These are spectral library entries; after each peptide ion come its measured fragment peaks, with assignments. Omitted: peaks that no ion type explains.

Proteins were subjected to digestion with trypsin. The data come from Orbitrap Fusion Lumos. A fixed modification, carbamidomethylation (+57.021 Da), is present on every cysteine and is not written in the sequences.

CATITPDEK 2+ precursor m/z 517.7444
    129.102[194] = y1-H2O
    130.086[89] = y1-NH3
    133.043[249] = a1
    147.113[171] = y1
    187.144[91] = internal TI-CO
    204.080[855] = a2
    215.139[74] = internal TI
    227.066[74] = internal DE-H2O
    232.075[349] = b2
    245.076[124] = internal DE
    258.145[356] = y2-H2O
    276.155[432] = y2
    314.135[74] = internal TPD
    315.111[195] = b3-H2O
    333.122[309] = b3
    342.129[144] = internal PDE
    391.181[115] = y3
    443.174[69] = internal TPDE
    470.224[89] = y4-H2O
    488.234[999] = y4
    571.269[100] = y5-H2O
    589.282[563] = y5
    702.365[197] = y6
    803.412[623] = y7
    874.449[95] = y8
Estimated probability: 99%

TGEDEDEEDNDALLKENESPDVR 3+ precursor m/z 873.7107
    102.055[115] = imm(E)
    131.081[105] = a2
    159.076[302] = b2
    175.119[109] = y1
    187.071[108] = internal GE
    217.082[64] = internal ES
    227.066[95] = internal ED-H2O
    245.076[207] = internal ED
    270.107[46] = b3-H2O
    274.187[999] = y2
    288.118[138] = b3
    302.097[93] = internal GED
    345.103[48] = internal DND
    360.104[50] = internal DED
    385.134[81] = b4-H2O
    403.144[110] = b4
    486.266[120] = y4
    489.147[45] = internal EDED
    573.298[232] = y5
    702.341[96] = y6
    800.398[83] = y14(2+)
    816.382[287] = y7
    927.412[82] = y8-H2O
    945.425[524] = y8
    1056.494[45] = y9-NH3
    1073.521[585] = y9
    1166.510[90] = y20(2+)
    1186.603[371] = y10
    1299.690[128] = y11
    1370.721[192] = y12
    1714.824[137] = y15
    1825.847[90] = y16-H2O
    1843.850[126] = y16
    1954.895[96] = y17-H2O
    1972.914[133] = y17
    2087.929[188] = y18
    2216.970[78] = y19
Estimated probability: 99%